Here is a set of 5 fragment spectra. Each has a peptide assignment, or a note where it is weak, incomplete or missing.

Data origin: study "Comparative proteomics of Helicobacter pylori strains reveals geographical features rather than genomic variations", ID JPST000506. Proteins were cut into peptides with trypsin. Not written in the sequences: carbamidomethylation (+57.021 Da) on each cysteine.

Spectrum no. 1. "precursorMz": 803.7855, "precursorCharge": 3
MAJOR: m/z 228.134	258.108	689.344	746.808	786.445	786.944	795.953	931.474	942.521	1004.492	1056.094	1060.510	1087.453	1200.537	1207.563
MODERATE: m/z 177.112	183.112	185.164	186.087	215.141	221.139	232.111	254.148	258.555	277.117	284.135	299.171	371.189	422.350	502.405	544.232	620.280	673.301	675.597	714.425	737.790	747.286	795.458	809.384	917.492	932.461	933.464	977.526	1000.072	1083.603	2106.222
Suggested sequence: INANLNNDLGNLLNRLLGMAKK
Match probability: 60%
Other contenders: another sequence or form (40%)
Annotation:
ion	m/z
y17++	942.521
b2+	228.134
y19++	1056.094
y13++	714.425
b3+	299.171

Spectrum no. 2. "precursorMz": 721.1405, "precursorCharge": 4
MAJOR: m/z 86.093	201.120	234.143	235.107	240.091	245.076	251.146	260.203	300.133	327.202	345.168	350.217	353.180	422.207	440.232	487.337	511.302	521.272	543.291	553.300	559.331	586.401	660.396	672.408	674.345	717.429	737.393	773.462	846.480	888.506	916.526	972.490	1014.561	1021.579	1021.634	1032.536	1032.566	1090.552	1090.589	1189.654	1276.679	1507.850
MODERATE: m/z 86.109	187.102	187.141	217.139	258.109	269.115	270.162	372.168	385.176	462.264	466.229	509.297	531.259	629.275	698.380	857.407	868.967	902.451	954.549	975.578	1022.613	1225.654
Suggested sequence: LHVPNHPIIPFIEGDGIGSDITPAMIK
Match probability: 90%
Annotation:
ion	m/z
y10+	1032.536
b3+	350.217
b2+	251.146
y5+	559.331
b9++	511.302
y7+	773.462
b9+	1021.579
b13+	1507.850
b6+	698.380
b16++	868.967

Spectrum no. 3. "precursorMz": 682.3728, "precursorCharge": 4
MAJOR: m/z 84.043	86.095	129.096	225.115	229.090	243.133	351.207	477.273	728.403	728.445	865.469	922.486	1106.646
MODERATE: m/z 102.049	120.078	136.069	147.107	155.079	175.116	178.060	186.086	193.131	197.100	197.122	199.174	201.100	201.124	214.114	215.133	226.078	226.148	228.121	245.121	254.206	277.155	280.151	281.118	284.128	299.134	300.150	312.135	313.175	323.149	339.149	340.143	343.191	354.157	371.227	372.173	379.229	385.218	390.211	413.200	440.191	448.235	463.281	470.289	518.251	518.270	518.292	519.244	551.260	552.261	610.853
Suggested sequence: ELEINPSIVNVNGGAIAIGHPIGASGAR
Match probability: 90%
Annotation:
ion	m/z
y8+	728.403
immonium E-H2O	84.043
immonium L/I	86.095
b2+	243.133
y9+	865.469
y10+	922.486
y1+	175.116
int GGA	186.086
int NPS	299.134
b3+	372.173
y4+	390.211
y6+	518.270
y11++	518.292

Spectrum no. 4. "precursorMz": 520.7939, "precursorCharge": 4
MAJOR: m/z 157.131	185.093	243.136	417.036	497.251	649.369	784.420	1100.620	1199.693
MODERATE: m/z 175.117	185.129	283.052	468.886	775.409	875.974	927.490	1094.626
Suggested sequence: ALENKLDPVIGRDEEIIR
Match probability: 90%
Annotation:
ion	m/z
y9+	1100.620
y10+	1199.693
b7+	784.420
a2+	157.131
int LE	243.136
y1+	175.117
b2+	185.129

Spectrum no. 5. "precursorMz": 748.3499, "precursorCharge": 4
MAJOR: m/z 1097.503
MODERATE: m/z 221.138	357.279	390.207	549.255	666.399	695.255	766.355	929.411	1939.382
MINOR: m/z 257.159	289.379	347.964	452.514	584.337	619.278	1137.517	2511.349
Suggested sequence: EDAESYLGESVTEAVITVPAYFNDSQR
Match probability: 60%
Other contenders: another sequence or form (40%)
Annotation:
ion	m/z
y9+	1097.503
y9++	549.255
y3+	390.207
y6+	766.355
y7+	929.411
b6+	695.255
y5+	619.278